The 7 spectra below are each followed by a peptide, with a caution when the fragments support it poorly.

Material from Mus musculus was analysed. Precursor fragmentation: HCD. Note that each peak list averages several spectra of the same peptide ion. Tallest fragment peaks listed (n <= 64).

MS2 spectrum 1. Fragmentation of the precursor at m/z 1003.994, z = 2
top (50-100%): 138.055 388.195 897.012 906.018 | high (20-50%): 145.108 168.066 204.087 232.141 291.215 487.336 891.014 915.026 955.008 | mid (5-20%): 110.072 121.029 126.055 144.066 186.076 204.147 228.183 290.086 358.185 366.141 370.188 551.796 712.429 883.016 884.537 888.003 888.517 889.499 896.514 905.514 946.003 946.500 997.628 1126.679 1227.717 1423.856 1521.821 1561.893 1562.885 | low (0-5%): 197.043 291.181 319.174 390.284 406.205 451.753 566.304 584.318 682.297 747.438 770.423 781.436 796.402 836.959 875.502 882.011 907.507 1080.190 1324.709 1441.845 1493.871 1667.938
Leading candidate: (+144.10)-SSS(+79.97)PVTELTARS(+79.97)PVK(+144.10)
Probability correct: 85%
Not ruled out: (+144.10)-SSS(+79.97)PVTELT(+79.97)ARSPVK(+144.10) (prob. 10%)
Positional isomers that this scan does not fully resolve.
Share of listed intensity explained: 33%
Source protein: Serine/arginine repetitive matrix protein 2 (Srrm2, Q8BTI8)
Stretches of unproven order: P4-V5, T6-S12
Interpreted peaks, taking the likeliest candidate:
whole tag	145.11
a1	204.15
b1	232.14
a2	291.18
y1	291.22
b2	319.17
b3-H3PO4	388.20
y2	390.28
y3	487.34
b5-H3PO4	584.32
b5	682.30
y12-H3PO4++	712.43
y7-H3PO4	884.54
precursor-H3PO4++	955.01
y8-H3PO4	997.63
y9-H3PO4	1126.68
y10-H3PO4	1227.72
y12	1521.82

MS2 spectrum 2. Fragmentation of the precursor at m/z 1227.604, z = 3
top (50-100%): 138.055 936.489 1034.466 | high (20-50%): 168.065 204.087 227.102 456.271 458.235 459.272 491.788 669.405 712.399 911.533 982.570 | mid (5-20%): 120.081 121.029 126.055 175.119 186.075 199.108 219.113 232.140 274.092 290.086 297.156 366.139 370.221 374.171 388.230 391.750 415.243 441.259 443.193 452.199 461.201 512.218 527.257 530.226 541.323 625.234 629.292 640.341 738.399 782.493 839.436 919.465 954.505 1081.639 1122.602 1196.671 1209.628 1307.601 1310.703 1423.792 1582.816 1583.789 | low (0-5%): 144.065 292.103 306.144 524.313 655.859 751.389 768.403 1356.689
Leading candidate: (+144.10)-AATAPLLEAVDNLSAFASNPEFSSVPAQIS(+79.97)PEGR
Probability correct: 99%
Share of listed intensity explained: 59%
Source protein: Talin-1 (Tln1, P26039)
Stretches of unproven order: A1-T3, P5-L6, S14-F22, S23-V25, P26-I29, P31-E32
Interpreted peaks:
imm(F)	120.08
y1	175.12
int(PE-CO)	199.11
int(AF)	219.11
int(PE)	227.10
y2	232.14
int(PAQ)	297.16
int(SAF)	306.14
b3-H2O	370.22
int(PEF)	374.17
b3	388.23
b4-H2O	441.26
y4	458.24
b4	459.27
int(PEFS)	461.20
int(PLLEA)	524.31
y5-H3PO4	527.26
y5	625.23
y6-H3PO4	640.34
b6	669.41
y7-H3PO4	768.40
b7	782.49
y8-H3PO4	839.44
b8	911.53
y9-H3PO4	936.49
b9	982.57
y9	1034.47
b10	1081.64
b11	1196.67
y12-H3PO4	1209.63
y12	1307.60
b12	1310.70
y13-H3PO4	1356.69
b13	1423.79

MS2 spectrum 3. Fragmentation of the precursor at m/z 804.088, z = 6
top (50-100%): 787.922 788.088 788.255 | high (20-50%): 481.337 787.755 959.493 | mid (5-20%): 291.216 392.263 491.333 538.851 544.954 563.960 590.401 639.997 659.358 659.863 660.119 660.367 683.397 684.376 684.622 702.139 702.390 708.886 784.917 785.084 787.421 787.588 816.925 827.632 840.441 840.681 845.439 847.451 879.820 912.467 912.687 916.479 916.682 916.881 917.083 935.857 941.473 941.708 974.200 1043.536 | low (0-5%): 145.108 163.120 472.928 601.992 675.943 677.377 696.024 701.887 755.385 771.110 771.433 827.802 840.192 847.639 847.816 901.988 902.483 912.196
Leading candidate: (+144.10)-GSGREEEK(+144.10)GVVTNGLDVS(+79.97)PAEEK(+144.10)K(+144.10)GEDSSDDK(+144.10)VVVTK(+144.10)
Probability correct: 65%
Not ruled out: (+144.10)-GSGREEEK(+144.10)GVVT(+79.97)NGLDVSPAEEK(+144.10)K(+144.10)GEDSSDDK(+144.10)VVVTK(+144.10) (prob. 10%); (+144.10)-GSGREEEK(+144.10)GVVTNGLDVSPAEEK(+144.10)K(+144.10)GEDS(+79.97)SDDK(+144.10)VVVTK(+144.10) (prob. 5%); (+144.10)-GSGREEEK(+144.10)GVVTNGLDVSPAEEK(+144.10)K(+144.10)GEDSS(+79.97)DDK(+144.10)VVVTK(+144.10) (prob. 5%)
Positional isomers that this scan does not fully resolve.
Source protein: Neurofilament medium polypeptide (Nefm, P08553)
Interpreted peaks, taking the likeliest candidate:
whole tag	145.11
y1	291.22
y2	392.26
b11+++	472.93
y6++	481.34
y3	491.33
y7++	538.85
y4	590.40
b10++	659.36
b10++ isotope	659.86
y10++	683.40
b11++	708.89
precursor-H3PO4^6	787.76
precursor-H3PO4^6 isotope	787.92
precursor-H3PO4^6 2nd isotope	788.09
precursor-H3PO4^6 3rd isotope	788.26
y19+++	879.82

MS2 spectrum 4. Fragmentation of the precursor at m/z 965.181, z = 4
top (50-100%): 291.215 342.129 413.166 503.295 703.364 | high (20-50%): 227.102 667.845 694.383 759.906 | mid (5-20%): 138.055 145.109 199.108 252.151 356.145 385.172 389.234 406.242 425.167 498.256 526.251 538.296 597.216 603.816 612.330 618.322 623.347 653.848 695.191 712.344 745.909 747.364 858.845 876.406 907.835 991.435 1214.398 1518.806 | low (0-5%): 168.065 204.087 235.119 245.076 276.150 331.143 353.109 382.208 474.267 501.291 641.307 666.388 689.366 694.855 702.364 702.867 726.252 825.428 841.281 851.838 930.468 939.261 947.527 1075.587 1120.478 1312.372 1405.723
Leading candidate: (+144.10)-MLPHAPGVQMQAIPEDAIPEES(+79.97)GDEDEEDPDK(+144.10)
Probability correct: 99%
Share of listed intensity explained: 85%
Source protein: Histone deacetylase 1 (Hdac1, O09106)
Stretches of unproven order: P3-H4, P6-V8, P14-D16, A17-I18, P19-D24
Interpreted peaks:
whole tag	145.11
int(PE-CO)	199.11
int(PE)	227.10
int(PH)	235.12
int(ED)	245.08
y3++	252.15
b1	276.15
y1	291.22
int(MQA)	331.14
int(PED)	342.13
int(PEE)	356.15
int(PGVQ)	382.21
b2	389.23
y2	406.24
int(PEDA)	413.17
b8++	474.27
y3	503.30
int(PEDAI)	526.25
b9++	538.30
b10++	603.82
y4	618.32
b4	623.35
int(PGVQMQ)	641.31
a5	666.39
b11++	667.85
b5	694.38
b12-NH3++	694.86
int(PEES(+79.97)GD)	695.19
b12++	703.36
y5	747.36
b13++	759.91
y14-H3PO4++	858.85
y6	876.41
y14++	907.84
b16++	930.47
b8	947.53
y7	991.44
b9	1075.59
y8	1120.48
b12	1405.72
b13	1518.81

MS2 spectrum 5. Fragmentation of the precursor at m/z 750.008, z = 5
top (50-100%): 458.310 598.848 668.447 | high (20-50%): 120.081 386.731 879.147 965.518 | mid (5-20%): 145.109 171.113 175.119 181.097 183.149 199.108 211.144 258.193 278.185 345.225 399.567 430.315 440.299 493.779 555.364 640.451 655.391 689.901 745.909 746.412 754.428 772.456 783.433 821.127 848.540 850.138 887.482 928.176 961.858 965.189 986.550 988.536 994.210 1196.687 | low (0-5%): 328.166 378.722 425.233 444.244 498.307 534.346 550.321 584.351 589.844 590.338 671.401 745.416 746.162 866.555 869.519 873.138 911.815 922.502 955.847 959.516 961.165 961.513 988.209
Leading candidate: (+144.10)-ISLPLPTFSSLNLRETNLES(+79.97)LPLVDTHSK(+144.10)R
Probability correct: 80%
Not ruled out: (+144.10)-ISLPLPTFS(+79.97)SLNLRETNLESLPLVDTHSK(+144.10)R (prob. 5%); (+144.10)-ISLPLPTFSS(+79.97)LNLRETNLESLPLVDTHSK(+144.10)R (prob. 5%)
Positional isomers that this scan does not fully resolve.
Source protein: Vimentin (Vim, P20152)
Interpreted peaks, taking the likeliest candidate:
imm(F)	120.08
whole tag	145.11
int(PT-CO)	171.11
y1	175.12
int(PT-H2O)	181.10
int(LP-CO)	183.15
int(PT)	199.11
int(LP)	211.14
b1	258.19
b2	345.23
y5++	386.73
y9+++	399.57
int(PLVD)	425.23
a3	430.32
b3-H2O	440.30
y6++	444.24
b3	458.31
y7++	493.78
y3	534.35
y8++	550.32
b4	555.36
y9-H2O++	589.84
y9-NH3++	590.34
y9++	598.85
a5	640.45
y10++	655.39
b5	668.45
y4	671.40
y11-H3PO4++	689.90
precursor-H2O^5	746.41
y5	772.46
b7-H2O	848.54
b7	866.56
y6	887.48
y22+++	911.82
y7	986.55
y9	1196.69

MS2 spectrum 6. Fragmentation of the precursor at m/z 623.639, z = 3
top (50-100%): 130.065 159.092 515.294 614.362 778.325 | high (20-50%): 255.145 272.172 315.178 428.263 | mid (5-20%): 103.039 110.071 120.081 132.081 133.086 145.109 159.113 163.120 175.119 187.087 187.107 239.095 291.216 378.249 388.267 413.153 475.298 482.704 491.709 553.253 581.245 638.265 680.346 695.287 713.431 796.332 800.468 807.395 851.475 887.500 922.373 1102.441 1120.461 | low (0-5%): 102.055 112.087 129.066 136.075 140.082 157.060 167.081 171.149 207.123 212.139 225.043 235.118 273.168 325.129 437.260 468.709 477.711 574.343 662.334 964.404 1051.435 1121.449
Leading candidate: (+144.10)-TS(+79.97)PAGGTWSSVVSGVPR
Probability correct: 95%
Not ruled out: (+144.10)-T(+79.97)SPAGGTWSSVVSGVPR (prob. 5%)
Positional isomers that this scan does not fully resolve.
Share of listed intensity explained: 70%
Source protein: Ataxin-2 (Atxn2, O70305)
Stretches of unproven order: T1-S2, G14-V15
Interpreted peaks, taking the likeliest candidate:
imm(R-NH3)	112.09
int(AG)	129.07
whole tag	145.11
imm(W)	159.09
int(SV-CO)	159.11
y1	175.12
int(SV)	187.11
y2-NH3	255.15
y2	272.17
b2-H3PO4	315.18
b2	413.15
y4	428.26
y5	515.29
a4	553.25
b4	581.25
y6	614.36
b5	638.27
y14++	680.35
b6	695.29
y7	713.43
b7-H2O	778.33
b7	796.33
y8	800.47
y9	887.50
b8-H2O	964.40
b9-H2O	1051.44

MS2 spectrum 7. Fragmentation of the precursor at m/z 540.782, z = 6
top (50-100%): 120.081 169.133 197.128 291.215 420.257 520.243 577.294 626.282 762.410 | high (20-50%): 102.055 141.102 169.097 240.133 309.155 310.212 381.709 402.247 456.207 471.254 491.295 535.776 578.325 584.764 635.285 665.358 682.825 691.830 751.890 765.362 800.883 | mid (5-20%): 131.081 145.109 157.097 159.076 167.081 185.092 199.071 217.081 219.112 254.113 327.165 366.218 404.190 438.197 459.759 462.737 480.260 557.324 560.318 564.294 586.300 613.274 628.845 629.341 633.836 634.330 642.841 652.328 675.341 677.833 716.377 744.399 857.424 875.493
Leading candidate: (+144.10)-RRGSGS(+79.97)VDETLFALPAASEPVIPSSAEK(+144.10)
Probability correct: 75%
Not ruled out: (+144.10)-RRGS(+79.97)GSVDETLFALPAASEPVIPSSAEK(+144.10) (prob. 25%)
Positional isomers that this scan does not fully resolve.
Source protein: Reticulon-4 (Rtn4, Q99P72)
Interpreted peaks, taking the likeliest candidate:
imm(E)	102.06
imm(F)	120.08
int(AS-CO)	131.08
int(PA-CO)	141.10
whole tag	145.11
int(PS-CO)	157.10
int(AS)	159.08
int(PS-H2O)	167.08
int(PA)	169.10
int(PV-CO)	169.13
int(PS)	185.09
int(PV)	197.13
int(SE-H2O)	199.07
int(SE)	217.08
int(FA)	219.11
int(PAA)	240.13
y1	291.22
int(PVI)	310.21
int(PAAS)	327.17
y6++	381.71
y2-H2O	402.25
b6-H2O++	404.19
y2	420.26
int(PAASE)	456.21
b8-H3PO4++	471.25
y3	491.30
b8++	520.24
b9-H3PO4++	535.78
y4-H2O	560.32
y4	578.33
b9++	584.76
b10-H3PO4++	586.30
b10-H2O++	626.28
b10++	635.29
b11-H3PO4++	642.84
y5	665.36
b11-H2O++	682.83
b11++	691.83
b12-H3PO4++	716.38
y6-H2O	744.40
b13-H3PO4++	751.89
y6	762.41
b12++	765.36
b13++	800.88
b14++	857.42
y7	875.49